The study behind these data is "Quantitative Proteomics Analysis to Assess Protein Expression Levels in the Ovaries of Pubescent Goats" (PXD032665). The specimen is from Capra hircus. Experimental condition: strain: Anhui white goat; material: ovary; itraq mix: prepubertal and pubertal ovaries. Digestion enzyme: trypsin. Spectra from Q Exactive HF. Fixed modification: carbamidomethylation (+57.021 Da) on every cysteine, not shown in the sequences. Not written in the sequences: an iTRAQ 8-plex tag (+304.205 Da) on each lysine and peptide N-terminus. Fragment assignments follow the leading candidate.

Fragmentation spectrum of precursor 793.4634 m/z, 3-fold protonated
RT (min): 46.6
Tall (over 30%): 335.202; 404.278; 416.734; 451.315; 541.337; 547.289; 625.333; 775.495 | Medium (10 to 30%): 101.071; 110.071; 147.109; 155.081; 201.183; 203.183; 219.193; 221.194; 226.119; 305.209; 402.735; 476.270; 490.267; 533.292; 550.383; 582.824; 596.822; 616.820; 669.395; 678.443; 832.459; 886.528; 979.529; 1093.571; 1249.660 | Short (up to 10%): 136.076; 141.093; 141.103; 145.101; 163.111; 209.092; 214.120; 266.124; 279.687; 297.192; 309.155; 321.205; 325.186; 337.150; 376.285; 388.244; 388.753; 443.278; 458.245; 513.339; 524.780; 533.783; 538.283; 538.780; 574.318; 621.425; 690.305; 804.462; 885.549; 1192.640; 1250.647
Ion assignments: {"547.289": "b6^2", "335.202": "b3^2", "775.495": "y5", "416.734": "b4^2", "451.315": "y1", "625.333": "b8^2", "404.278": "b1", "541.337": "b2", "669.395": "b3", "490.267": "b5^2", "596.822": "b7^2", "226.119": "int QP", "101.071": "imm(Q)", "678.443": "y4", "1093.571": "b6", "550.383": "y2", "832.459": "b4", "616.820": "b8-17^2", "1249.660": "b8", "305.209": "cleaved tag", "110.071": "imm(H)", "155.081": "int PG", "886.528": "y6-17", "979.529": "b5", "513.339": "a2", "538.780": "b6-17^2", "136.076": "imm(Y)", "538.283": "b6-18^2", "621.425": "y3", "266.124": "int HQ", "325.186": "int PGAV", "214.120": "int NV", "804.462": "a4", "376.285": "a1", "1192.640": "b7"}
Peptide matches:
1) VHQYFNVGLIQPGAVK (prob. 99%)
Calculated mass: 2377.3732 Da
Error: -2.0 ppm
Explained intensity: 73%
Bond coverage: 13 of 15
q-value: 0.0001
Measured neutral mass: 2377.368 Da